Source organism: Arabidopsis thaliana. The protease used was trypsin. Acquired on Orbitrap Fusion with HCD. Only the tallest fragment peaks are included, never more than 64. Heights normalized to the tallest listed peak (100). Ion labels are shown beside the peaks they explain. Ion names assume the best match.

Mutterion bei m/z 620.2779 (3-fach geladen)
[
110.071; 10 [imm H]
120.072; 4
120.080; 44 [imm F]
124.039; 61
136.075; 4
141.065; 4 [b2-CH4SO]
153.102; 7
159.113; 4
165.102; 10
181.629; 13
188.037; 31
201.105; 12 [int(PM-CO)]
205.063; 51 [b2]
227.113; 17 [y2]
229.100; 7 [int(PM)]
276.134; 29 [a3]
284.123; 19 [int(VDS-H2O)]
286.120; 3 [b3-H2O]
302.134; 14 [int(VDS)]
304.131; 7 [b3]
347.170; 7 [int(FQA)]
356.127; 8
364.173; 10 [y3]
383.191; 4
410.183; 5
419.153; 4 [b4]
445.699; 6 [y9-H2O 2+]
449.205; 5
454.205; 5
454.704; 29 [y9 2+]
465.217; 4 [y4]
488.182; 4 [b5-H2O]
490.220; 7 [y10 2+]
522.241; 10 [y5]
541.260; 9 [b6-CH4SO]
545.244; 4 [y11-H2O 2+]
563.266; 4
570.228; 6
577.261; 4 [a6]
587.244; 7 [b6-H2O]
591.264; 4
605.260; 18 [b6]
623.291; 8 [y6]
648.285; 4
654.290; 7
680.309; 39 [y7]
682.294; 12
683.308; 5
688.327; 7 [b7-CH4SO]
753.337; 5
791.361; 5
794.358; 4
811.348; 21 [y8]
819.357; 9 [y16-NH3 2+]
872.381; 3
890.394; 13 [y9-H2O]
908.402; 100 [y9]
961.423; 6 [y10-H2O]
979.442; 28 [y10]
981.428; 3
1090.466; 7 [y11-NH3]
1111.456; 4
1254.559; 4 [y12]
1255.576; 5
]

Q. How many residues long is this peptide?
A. The peptide is 18 residues long.

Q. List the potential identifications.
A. GM[+15.9949]VDSVFQAPMGTGTHHA (very strong)

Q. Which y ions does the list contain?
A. y2, y3, y4, y5, y6, y7, y8, y9, y10 and y12.

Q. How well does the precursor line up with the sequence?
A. Compared with the calculated m/z (620.2785), the error amounts to -1.0 ppm.